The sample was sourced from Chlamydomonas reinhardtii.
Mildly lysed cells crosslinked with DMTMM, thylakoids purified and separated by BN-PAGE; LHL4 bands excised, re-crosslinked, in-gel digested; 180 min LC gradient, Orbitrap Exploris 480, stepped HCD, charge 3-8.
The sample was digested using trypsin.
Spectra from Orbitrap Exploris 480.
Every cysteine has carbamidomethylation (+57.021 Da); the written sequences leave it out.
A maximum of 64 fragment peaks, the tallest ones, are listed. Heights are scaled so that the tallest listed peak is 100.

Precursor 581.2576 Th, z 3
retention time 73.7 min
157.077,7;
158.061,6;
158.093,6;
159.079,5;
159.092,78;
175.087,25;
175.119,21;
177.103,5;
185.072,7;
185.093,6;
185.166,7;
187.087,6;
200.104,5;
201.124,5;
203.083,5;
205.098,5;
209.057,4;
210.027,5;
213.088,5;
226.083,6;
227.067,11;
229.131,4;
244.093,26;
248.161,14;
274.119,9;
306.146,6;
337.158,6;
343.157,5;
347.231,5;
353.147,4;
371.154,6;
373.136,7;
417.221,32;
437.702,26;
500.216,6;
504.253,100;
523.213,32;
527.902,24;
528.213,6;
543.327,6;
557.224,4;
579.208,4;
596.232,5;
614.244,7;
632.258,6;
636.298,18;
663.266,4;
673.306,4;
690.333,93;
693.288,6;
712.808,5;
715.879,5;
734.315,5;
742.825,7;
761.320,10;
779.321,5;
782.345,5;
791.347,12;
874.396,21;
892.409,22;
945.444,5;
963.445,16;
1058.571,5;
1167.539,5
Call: DQETTGFAW(ox)WSGNAR
P(correct): 0.90
Modifications: oxidation on W9 | Calculated mass: 1740.7492 Da | Matched intensity: 65% | Protein match: Photosystem II CP43 reaction center protein (psbC, P10898) | Position in protein: 15-29 | Species: Chlamydomonas reinhardtii | Residues the ladder does not order: D1-Q2, G12-A14
Explained peaks:
- y1-NH3, 158.093
- int(TG), 159.079
- Imm-W, 159.092
- y1, 175.119
- int(GF-CO), 177.103
- int(GF), 205.098
- b2-H2O, 226.083
- b2-NH3, 227.067
- y2-NH3, 229.131
- b2, 244.093
- int(AW(ox)), 274.119
- int(TGF), 306.146
- y6-NH3^2+, 337.158
- b3, 373.136
- y4, 417.221
- y7-H2O^2+, 437.702
- y5, 504.253
- b5-H2O, 557.224
- b6-H2O, 614.244
- b6, 632.258
- y6-NH3, 673.306
- y6, 690.333
- b7, 779.321
- y7-H2O, 874.396
- y7, 892.409
- y8-H2O, 945.444
- y8, 963.445
- y10, 1167.539